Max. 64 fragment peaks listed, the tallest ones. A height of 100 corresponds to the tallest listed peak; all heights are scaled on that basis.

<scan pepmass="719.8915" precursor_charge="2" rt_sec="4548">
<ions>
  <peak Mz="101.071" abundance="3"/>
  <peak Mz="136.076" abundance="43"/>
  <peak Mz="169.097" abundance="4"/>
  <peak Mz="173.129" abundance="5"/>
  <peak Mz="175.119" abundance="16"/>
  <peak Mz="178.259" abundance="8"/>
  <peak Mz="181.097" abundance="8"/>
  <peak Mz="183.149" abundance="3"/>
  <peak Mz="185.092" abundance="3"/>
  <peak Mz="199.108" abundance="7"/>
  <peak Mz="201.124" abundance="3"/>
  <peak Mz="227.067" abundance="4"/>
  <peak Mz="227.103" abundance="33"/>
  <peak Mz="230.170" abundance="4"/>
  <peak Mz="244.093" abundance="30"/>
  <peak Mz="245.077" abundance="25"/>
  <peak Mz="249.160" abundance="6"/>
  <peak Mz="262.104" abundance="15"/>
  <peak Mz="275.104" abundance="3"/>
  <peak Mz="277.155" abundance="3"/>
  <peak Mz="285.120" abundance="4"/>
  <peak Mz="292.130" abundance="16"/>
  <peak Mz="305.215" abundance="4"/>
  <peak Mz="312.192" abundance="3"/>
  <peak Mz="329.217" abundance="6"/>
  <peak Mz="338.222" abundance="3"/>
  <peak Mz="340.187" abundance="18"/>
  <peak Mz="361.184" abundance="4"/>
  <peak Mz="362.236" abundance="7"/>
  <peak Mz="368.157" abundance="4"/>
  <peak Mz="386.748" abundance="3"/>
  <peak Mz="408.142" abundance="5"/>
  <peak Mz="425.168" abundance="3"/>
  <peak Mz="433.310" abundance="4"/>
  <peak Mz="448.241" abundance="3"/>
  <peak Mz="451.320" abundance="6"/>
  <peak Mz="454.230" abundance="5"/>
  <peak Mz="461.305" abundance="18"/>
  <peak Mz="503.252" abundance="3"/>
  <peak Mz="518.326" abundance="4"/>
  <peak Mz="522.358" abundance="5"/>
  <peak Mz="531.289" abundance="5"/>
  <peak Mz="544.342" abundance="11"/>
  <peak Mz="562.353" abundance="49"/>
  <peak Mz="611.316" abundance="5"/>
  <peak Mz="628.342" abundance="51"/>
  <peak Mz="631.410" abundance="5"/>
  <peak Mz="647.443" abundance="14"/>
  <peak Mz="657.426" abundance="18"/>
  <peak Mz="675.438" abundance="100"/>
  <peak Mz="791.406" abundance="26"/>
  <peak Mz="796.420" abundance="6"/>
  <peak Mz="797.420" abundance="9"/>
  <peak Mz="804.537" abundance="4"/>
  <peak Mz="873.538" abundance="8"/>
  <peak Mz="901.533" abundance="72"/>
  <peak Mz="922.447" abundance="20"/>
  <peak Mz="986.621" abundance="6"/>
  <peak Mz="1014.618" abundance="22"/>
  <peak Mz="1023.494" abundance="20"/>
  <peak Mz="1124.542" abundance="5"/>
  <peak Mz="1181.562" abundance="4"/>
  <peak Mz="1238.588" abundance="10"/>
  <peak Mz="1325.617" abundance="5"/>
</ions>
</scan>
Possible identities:
1) (tmtpro)-GVTLPELYQD: 0.99
Chemical formula: C59[13C]7H104N12[15N]2O21; Bond coverage: 7 of 9; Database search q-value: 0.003
Peak assignments: imm Q (101.071); imm Y (136.076); internal-VT-28 (173.129); internal-PE-28 (199.108); internal-VT (201.124); internal-PE (227.103); y2-18 (244.093); y2-17 (245.077); internal-LY-28 (249.160); y2 (262.104); internal-LY (277.155); internal-YQ (292.130); whole tag (305.215); internal-TLP (312.192); internal-LPE (340.187); b1 (362.236); y3-17 (408.142); y3 (425.168); a2 (433.310); b2 (461.305); internal-PELY (503.252); b3-18 (544.342); b3 (562.353); a4 (647.443); b4-18 (657.426); b4 (675.438); a6 (873.538); b6 (901.533); a7 (986.621); b7 (1014.618)

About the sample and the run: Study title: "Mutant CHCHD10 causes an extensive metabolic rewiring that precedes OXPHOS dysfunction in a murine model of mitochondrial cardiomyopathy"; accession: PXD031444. Organism: Mus musculus. Conditions of this sample: material: heart. Protein cleavage by trypsin. Spectra were acquired by HCD fragmentation; the instrument was Orbitrap Fusion Lumos.